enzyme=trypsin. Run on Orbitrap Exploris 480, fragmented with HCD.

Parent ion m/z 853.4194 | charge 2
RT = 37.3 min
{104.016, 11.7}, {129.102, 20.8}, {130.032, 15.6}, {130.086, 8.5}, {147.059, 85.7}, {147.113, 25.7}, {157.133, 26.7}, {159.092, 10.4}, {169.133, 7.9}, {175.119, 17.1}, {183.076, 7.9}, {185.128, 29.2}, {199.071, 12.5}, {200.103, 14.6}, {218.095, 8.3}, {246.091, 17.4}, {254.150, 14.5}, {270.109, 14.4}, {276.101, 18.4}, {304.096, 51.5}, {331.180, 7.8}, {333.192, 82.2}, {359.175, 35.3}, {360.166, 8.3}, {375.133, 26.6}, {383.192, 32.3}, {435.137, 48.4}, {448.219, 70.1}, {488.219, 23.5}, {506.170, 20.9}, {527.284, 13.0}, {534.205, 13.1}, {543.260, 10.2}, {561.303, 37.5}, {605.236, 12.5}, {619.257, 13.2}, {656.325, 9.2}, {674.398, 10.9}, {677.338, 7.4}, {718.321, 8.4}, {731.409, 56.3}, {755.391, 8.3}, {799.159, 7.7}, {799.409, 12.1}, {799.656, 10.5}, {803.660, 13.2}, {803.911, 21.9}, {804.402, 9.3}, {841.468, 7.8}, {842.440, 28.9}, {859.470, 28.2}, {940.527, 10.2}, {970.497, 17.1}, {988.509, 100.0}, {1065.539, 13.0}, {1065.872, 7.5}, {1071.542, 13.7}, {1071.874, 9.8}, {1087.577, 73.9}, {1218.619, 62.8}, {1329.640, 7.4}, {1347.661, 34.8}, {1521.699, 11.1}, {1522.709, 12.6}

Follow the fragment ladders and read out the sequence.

Given a precursor m/z of 853.4194 and a charge of 2+, the neutral mass equals 1704.824 Da.

From the C-terminus, the y series, with water plus one proton (19.018) as its origin:
y1 147.113: +128.095 = K
y2 333.192: +186.079 = W
y3 448.219: +115.027 = D
y4 561.303: +113.084 = L/I
y6 731.409: +170.106 = perhaps A + V, or G + L/I (order unknown)
y7 859.470: +128.061 = Q
y8 988.509: +129.039 = E
y9 1087.577: +99.068 = V
y10 1218.619: +131.042 = M
y11 1347.661: +129.042 = E
y? 1521.699: +174.038 = perhaps A + C (order unknown)
Interval from the last y ion to the full peptide (MH+): 184.13 = perhaps A + L/I (order unknown)

The b ions, taken from the N-terminus, build up from a proton (1.007):
b2 185.128: +184.121 = perhaps A + L/I (order unknown)
b? 359.175: +174.047 = perhaps A + C, or S + S (order unknown)
b? 488.219: +129.044 = E
b? 619.257: +131.038 = M
b? 718.321: +99.064 = V

These singly charged ions give only part of the sequence: (184.121 Da)(174.047 Da)EMVEQ(170.106 Da)LDWK. Each L may be isoleucine.

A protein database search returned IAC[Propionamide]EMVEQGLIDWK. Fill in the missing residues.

184.121: IA, 184.121 by calculation
174.047: C[Propionamide], 174.046 by calculation
170.106: GL, 170.106 by calculation
Calculated mass 1704.822 Da; observed 1704.824 Da.

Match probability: 0.90
Identified fragments: [(129.102, "y1-H2O"), (130.086, "y1-NH3"), (147.113, "y1"), (157.133, "a2"), (159.092, "imm W"), (185.128, "b2"), (218.095, "int. AC[Propionamide]-CO"), (246.091, "int. AC[Propionamide]"), (276.101, "int. C[Propionamide]E-CO"), (304.096, "int. C[Propionamide]E"), (331.180, "a3"), (333.192, "y2"), (359.175, "b3"), (375.133, "int. AC[Propionamide]E"), (435.137, "int. C[Propionamide]EM"), (448.219, "y3"), (488.219, "b4"), (506.170, "int. AC[Propionamide]EM"), (534.205, "int. C[Propionamide]EMV"), (561.303, "y4"), (619.257, "b5"), (718.321, "b6"), (731.409, "y6"), (842.440, "y7-NH3"), (859.470, "y7"), (970.497, "y8-H2O"), (988.509, "y8"), (1087.577, "y9"), (1218.619, "y10"), (1329.640, "y11-H2O"), (1347.661, "y11"), (1521.699, "y12"), (1522.709, "y12 iso1")]